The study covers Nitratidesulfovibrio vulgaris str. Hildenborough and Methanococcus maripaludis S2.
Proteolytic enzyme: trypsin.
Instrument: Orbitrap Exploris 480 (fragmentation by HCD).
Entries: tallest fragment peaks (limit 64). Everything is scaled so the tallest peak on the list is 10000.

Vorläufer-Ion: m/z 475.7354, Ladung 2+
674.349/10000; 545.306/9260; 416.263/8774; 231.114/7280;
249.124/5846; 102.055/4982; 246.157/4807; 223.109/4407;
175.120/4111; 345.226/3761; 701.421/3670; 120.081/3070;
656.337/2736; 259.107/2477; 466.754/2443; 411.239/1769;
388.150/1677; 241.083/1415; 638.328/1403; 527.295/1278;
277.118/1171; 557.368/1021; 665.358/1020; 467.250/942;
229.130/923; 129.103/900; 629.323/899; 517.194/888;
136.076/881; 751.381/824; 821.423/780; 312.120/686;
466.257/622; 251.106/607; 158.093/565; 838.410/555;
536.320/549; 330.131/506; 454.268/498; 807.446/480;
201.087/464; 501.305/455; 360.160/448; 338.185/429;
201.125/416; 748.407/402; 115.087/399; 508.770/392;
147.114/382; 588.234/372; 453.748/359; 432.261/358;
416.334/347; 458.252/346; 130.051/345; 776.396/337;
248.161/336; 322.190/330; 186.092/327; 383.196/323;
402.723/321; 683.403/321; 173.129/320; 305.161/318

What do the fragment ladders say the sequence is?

The precursor has m/z 475.7354 and charge 2+, which gives a neutral mass of 949.456 Da.

The y ions, taken from the C-terminus, build up from water plus a proton (19.018):
y1 175.120: +156.102 = R
y2 246.157: +71.037 = A
y3 345.226: +99.069 = V
y4 416.263: +71.037 = A
y5 545.306: +129.043 = E
y6 674.349: +129.043 = E
y7 821.423: +147.074 = F
Going from the last y ion to the whole peptide (MH+): 129.04 = E

The sequence assigned to this spectrum is EFEEAVAR, and its computed mass is 949.451 Da.

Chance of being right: 99%
Ions assigned: 102.055 (a1+); 120.081 (imm. F); 158.093 (y1-NH3+); 175.120 (y1+); 201.087 (internal-EA); 229.130 (y2-NH3+); 246.157 (y2+); 249.124 (a2+); 259.107 (b2-H2O+); 277.118 (b2+); 312.120 (internal-EEA-H2O); 330.131 (internal-EEA); 345.226 (y3+); 388.150 (b3-H2O+); 416.263 (y4+); 517.194 (b4-H2O+); 527.295 (y5-H2O+); 545.306 (y5+); 588.234 (b5-H2O+); 656.337 (y6-H2O+); 674.349 (y6+); 821.423 (y7+)